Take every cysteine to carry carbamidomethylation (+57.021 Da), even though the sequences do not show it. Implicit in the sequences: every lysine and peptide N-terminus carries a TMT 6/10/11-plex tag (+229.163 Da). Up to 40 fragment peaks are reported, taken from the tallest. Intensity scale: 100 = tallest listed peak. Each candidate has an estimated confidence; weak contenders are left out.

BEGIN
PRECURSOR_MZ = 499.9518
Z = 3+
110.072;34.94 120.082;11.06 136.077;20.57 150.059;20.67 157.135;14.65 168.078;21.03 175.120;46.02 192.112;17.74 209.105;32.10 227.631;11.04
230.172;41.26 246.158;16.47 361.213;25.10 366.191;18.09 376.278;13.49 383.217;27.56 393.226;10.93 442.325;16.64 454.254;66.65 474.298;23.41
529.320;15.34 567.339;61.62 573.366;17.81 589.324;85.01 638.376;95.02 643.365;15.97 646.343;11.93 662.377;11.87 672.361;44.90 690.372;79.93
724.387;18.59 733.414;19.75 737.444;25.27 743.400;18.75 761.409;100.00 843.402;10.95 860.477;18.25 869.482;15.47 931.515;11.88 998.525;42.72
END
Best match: MLDTAVALAHAR, high
Monoisotopic mass: 1496.8336 Da | Error: -0.0 ppm | Backbone bonds with an ion: 11 of 11 | Order taken from the database: none
Labelled peaks: Imm-H (110.072), y1+ (175.120), y3++ (192.112), int. AH (209.105), y4++ (227.631), cleaved tag (230.172), y2+ (246.158), b1+ (361.213), y3-NH3+ (366.191), y3+ (383.217), int. ALAH (393.226), y4+ (454.254), b2+ (474.298), y5+ (567.339), b3+ (589.324), y6+ (638.376), b11++ (662.377), b4-H2O+ (672.361), b4+ (690.372), a5+ (733.414), y7+ (737.444), b5-H2O+ (743.400), b5+ (761.409), b6+ (860.477), b7+ (931.515)

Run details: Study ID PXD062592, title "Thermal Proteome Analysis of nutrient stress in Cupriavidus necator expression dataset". Species sampled: Cupriavidus necator H16. Experimental condition: strain: H16; material: cells. Proteins were proteolysed with trypsin. Acquisition instrument: Q Exactive. Peaks come from MaxQuant's processed lists, in which most multiply charged fragments are given as 1+.